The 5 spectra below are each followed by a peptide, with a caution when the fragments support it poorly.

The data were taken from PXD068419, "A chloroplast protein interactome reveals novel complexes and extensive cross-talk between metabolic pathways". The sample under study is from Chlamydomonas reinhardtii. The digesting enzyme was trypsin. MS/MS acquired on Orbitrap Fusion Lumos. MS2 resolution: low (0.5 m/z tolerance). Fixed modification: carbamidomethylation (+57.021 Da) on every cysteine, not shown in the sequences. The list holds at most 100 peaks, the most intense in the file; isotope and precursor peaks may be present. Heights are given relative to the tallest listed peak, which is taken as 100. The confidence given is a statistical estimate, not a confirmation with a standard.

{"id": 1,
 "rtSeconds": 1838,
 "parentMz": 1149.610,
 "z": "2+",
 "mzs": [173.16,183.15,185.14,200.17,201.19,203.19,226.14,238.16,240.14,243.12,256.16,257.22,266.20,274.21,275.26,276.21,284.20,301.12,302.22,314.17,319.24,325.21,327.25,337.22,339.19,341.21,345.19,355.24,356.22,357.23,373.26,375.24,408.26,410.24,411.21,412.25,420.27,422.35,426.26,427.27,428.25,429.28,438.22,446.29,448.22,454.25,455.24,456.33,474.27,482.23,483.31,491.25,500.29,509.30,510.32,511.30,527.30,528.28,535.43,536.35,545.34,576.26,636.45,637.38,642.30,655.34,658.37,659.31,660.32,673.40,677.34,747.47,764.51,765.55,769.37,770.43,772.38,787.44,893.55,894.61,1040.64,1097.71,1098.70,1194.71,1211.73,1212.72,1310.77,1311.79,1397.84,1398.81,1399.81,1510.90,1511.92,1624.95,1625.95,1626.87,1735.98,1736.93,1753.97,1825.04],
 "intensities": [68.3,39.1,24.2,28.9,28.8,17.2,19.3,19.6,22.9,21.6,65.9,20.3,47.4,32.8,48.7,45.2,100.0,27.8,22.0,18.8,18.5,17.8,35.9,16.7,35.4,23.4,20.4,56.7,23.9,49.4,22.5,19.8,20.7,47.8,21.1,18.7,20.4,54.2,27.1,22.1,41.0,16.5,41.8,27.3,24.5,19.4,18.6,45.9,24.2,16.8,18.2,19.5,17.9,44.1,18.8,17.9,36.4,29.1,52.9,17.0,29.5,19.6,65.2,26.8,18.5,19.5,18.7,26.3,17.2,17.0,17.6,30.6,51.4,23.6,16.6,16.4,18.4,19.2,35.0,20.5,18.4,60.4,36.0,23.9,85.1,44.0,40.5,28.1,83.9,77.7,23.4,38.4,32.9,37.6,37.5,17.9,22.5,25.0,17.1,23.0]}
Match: VTTATAQNLSVNGFEQTLFKK selected as M+1, likely; else VTTATAQNLSVN[+0.9840]GFEQTLFKK, unlikely
The 1 Da shift has two readings: isotope or deamidation.
Fragment ions (best match): 173.16 (a2); 183.15 (b2-H2O); 201.19 (b2); 274.21 (a3); 275.26 (y2); 284.20 (b3-H2O); 302.22 (b3); 345.19 (a4); 355.24 (b4-H2O); 373.26 (b4); 422.35 (y3); 446.29 (a5); 456.33 (b5-H2O); 474.27 (b5); 527.30 (b6-H2O); 535.43 (y4); 536.35 (y4 iso1); 545.34 (b6); 636.45 (y5); 637.38 (y5 iso1); 655.34 (b7-H2O); 673.40 (b7); 764.51 (y6); 765.55 (y6 iso1); 769.37 (b8-H2O); 787.44 (b8); 893.55 (y7); 894.61 (y7 iso1); 1040.64 (y8); 1097.71 (y9); 1098.70 (y9 iso1); 1194.71 (y10-NH3); 1211.73 (y10); 1212.72 (y10 iso1); 1310.77 (y11); 1311.79 (y11 iso1); 1397.84 (y12); 1398.81 (y12 iso1); 1510.90 (y13); 1511.92 (y13 iso1); 1624.95 (y14); 1625.95 (y14 iso1); 1735.98 (y15-NH3); 1736.93 (y15-NH3 iso1)

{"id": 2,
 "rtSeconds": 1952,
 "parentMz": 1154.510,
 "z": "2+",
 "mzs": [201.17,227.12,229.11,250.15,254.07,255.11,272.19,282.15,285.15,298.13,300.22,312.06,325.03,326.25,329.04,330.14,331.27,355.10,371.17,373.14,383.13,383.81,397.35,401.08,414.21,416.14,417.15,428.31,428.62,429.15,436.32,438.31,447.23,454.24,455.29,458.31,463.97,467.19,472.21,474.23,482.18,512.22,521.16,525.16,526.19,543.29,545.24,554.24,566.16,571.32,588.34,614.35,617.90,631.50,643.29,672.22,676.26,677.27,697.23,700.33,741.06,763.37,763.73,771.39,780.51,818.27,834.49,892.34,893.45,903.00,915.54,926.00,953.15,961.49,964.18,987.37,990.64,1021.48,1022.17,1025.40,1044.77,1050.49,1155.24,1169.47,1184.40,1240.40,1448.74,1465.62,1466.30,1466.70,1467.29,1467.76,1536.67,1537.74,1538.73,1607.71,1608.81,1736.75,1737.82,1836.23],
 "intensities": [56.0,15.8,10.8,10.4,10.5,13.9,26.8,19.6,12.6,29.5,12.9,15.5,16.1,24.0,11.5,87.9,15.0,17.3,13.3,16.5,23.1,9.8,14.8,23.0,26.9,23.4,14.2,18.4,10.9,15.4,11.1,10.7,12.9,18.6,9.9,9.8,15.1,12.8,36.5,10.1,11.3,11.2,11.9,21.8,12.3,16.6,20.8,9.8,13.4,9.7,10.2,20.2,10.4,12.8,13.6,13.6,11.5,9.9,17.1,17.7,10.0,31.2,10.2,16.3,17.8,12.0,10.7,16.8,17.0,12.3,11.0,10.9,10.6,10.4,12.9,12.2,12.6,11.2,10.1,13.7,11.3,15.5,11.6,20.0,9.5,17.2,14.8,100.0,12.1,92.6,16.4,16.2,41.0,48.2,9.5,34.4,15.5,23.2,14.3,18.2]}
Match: AAEEAVEAAPEAFEESMESGPR selected as M+1, confident
PTMs: none
Molecular formula: C96H147N25O39S
Intensity explained: 34%
Taxon: Chlamydomonas reinhardtii
Fragment ions: 254.07 (b3-H2O); 255.11 (y2-NH3 or b3-NH3); 272.19 (y2 or b3); 373.14 (a4); 383.13 (b4-H2O); 401.08 (b4); 416.14 (y4); 454.24 (b5-H2O); 472.21 (b5); 543.29 (a6); 545.24 (y5); 571.32 (b6); 676.26 (y6); 700.33 (b7); 763.37 (y7); 771.39 (b8); 892.34 (y8); 1021.48 (y9); 1050.49 (b11-H2O); 1465.62 (y13); 1536.67 (y14); 1537.74 (y14 iso1); 1607.71 (y15); 1608.81 (y15 iso1); 1736.75 (y16); 1737.82 (y16 iso1)

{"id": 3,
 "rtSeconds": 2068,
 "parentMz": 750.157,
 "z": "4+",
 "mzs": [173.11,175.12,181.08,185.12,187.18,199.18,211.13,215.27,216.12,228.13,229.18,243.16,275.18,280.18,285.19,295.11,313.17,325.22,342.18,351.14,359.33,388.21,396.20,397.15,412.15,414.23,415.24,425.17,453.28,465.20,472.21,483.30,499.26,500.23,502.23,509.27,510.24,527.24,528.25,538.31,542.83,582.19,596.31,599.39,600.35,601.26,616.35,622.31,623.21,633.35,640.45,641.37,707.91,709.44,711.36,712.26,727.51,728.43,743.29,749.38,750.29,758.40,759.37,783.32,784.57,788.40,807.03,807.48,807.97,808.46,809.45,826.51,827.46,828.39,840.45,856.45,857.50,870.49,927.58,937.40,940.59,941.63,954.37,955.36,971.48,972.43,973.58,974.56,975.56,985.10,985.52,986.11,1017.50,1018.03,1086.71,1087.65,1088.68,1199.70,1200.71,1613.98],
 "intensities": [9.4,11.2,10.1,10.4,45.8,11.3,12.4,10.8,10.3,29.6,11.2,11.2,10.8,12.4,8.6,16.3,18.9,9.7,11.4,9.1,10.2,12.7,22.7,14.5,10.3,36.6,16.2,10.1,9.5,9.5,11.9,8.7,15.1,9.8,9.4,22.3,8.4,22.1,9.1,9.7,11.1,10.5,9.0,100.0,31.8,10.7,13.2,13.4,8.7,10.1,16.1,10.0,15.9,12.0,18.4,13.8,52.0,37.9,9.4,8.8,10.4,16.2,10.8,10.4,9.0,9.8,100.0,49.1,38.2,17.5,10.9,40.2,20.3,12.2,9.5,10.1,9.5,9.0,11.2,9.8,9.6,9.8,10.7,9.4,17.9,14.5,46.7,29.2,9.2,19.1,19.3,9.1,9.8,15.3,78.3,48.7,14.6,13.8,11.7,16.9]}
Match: INNQN[+0.9840]GSAGNLTTVPTNTILFVKPNLGAK, probable
PTMs: deamidation on N5
Molecular formula: C131H217N37O43
Intensity explained: 43%
Fragment ions: 211.13 (b2-NH3); 228.13 (b2); 275.18 (y3); 325.22 (b3-NH3); 342.18 (b3); 388.21 (y4); 453.28 (b4-NH3); 502.23 (y5); 599.39 (y6); 600.35 (y6 iso1); 709.44 (y7-H2O); 711.36 (b7-H2O); 727.51 (y7); 758.40 (y14^2); 783.32 (b8-NH3 or b16-H2O^2); 807.03 (y15^2); 826.51 (y8); 827.46 (y8 iso1); 840.45 (b17-H2O^2 or b9-NH3); 856.45 (y16^2); 971.48 (b10); 973.58 (y9); 974.56 (y9 iso1); 1086.71 (y10); 1087.65 (y10 iso1); 1199.70 (y11); 1200.71 (y11 iso1)

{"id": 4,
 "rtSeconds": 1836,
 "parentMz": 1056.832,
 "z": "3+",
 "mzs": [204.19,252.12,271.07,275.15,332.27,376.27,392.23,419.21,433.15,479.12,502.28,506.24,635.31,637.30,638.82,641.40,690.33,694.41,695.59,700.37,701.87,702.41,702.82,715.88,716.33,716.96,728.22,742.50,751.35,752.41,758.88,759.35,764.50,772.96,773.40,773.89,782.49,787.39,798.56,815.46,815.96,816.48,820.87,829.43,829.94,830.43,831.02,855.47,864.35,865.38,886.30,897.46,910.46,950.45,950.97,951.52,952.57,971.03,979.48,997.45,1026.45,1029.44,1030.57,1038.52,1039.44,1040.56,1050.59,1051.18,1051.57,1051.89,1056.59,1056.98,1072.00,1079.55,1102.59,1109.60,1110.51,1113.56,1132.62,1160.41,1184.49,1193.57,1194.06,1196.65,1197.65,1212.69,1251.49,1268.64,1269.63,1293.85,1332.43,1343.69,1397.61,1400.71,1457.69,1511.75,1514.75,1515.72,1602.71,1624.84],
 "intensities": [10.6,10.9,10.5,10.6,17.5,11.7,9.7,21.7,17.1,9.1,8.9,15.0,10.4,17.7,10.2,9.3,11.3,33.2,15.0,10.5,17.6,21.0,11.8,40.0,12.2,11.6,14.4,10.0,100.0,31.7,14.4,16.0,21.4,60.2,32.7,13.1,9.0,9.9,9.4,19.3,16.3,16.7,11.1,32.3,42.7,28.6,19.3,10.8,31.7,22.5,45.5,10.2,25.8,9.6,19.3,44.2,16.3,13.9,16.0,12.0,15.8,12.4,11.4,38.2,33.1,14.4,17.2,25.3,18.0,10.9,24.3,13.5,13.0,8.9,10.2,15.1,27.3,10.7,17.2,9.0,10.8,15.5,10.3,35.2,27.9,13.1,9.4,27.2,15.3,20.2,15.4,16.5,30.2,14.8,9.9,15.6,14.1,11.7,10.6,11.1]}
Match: MRLEKEIETYHN[+0.9840]LLEGGQEDFESSGAGK, likely; else MRLEKEIETYHNLLEGGQ[+0.9840]EDFESSGAGK, unlikely
These differ only in where the modification sits.
Fragment ions (best match): 204.19 (y2); 271.07 (b2-NH3); 275.15 (y3); 332.27 (y4); 419.21 (y5); 506.24 (y6); 635.31 (y7); 641.40 (b5-NH3); 715.88 (b11^2); 773.40 (b12^2); 782.49 (y8); 787.39 (b6); 829.94 (b13^2); 886.30 (b14^2); 897.46 (y9); 950.97 (b15^2); 979.48 (b16^2); 1026.45 (y10); 1029.44 (b8); 1051.18 (prec-H2O^3); 1072.00 (b18^2); 1113.56 (b9-NH3); 1193.57 (y12-H2O); 1194.06 (b20^2); 1251.49 (y13-NH3); 1268.64 (y13); 1269.63 (y13 iso1); 1293.85 (b10); 1332.43 (b22^2); 1397.61 (y14); 1511.75 (b27^2)

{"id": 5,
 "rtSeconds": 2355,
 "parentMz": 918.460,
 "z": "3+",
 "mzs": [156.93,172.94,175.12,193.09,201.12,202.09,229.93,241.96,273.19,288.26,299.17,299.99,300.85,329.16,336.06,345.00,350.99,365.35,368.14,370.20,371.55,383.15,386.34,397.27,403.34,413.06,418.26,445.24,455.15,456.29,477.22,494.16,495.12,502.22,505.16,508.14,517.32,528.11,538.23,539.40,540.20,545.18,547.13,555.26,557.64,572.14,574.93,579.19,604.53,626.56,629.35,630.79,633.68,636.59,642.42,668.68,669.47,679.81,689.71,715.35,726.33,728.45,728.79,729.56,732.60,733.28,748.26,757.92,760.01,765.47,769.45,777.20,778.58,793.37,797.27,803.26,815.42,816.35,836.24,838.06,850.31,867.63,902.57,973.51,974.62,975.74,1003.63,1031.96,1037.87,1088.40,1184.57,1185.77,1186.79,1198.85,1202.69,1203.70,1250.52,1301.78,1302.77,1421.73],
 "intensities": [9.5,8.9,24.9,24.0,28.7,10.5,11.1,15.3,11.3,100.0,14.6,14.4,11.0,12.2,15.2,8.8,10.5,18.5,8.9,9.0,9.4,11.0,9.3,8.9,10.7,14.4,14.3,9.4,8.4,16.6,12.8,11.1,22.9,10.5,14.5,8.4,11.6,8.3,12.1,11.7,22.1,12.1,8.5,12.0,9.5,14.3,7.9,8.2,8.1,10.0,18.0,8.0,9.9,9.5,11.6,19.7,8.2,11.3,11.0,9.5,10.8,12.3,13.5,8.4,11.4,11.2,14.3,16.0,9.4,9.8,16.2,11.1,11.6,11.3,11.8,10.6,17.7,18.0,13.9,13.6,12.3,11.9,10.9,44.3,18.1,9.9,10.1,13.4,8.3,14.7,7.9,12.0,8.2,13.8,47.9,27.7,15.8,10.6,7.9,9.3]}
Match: GYAGDMTSAVALDTVVNDASSVLIDIR, probable
PTMs: none
Molecular formula: C117H193N31O43S
Intensity explained: 28%
Taxon: Chlamydomonas reinhardtii
Fragment ions: 175.12 (y1); 193.09 (a2); 288.26 (y2); 629.35 (y5); 728.45 (y6); 815.42 (y7); 836.24 (b9-H2O); 902.57 (y8); 973.51 (y9); 974.62 (y9 iso1); 1184.57 (y11-H2O); 1202.69 (y11); 1203.70 (y11 iso1); 1301.78 (y12); 1302.77 (y12 iso1)